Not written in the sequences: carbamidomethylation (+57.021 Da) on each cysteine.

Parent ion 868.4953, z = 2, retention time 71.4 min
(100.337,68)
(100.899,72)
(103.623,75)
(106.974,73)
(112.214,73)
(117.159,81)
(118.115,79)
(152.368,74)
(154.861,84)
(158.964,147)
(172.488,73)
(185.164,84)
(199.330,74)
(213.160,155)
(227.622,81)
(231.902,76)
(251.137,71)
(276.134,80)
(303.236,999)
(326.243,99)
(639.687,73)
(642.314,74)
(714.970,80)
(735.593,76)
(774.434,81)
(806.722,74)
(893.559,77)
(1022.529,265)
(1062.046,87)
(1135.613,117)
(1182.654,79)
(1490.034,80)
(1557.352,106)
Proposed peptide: VLLFQLSGPM(+15.99)IFGVAK (prob. 90%)
Modifications: oxidation on M10
Molecular formula: C83H134N18O20S
Precursor error: +1.0 ppm
Explained intensity: 19%
Protein match: Bicarbonate transporter BicA (bicA, Q55415)
Organism: Synechocystis sp.
Observed mass: 1734.976 Da
Order not shown by the fragments: V1-L2, F4-Q5, S7-K16
Peaks accounted for: a2 (185.164) | b2 (213.160) | b3 (326.243) | y10 (1022.529) | y11 (1135.613)

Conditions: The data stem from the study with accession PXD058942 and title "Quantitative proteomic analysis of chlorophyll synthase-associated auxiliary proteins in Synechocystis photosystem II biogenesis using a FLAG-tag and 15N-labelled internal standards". Taxonomy: Synechocystis sp. PCC 6803. Conditions of this sample: strain: FLAG-ChlG/ΔchlG/ΔhliC; genotype: FLAG-tagged ChlG, chlG deletion, hliC knockout; material: thylakoid membranes; treatment: high light (300 µmol photons m-2 s-1); time: 2 h high light; medium: BG11; extract: anti-FLAG pulldown of FLAG-ChlG complexes. Protease: trypsin. The data come from Q Exactive HF.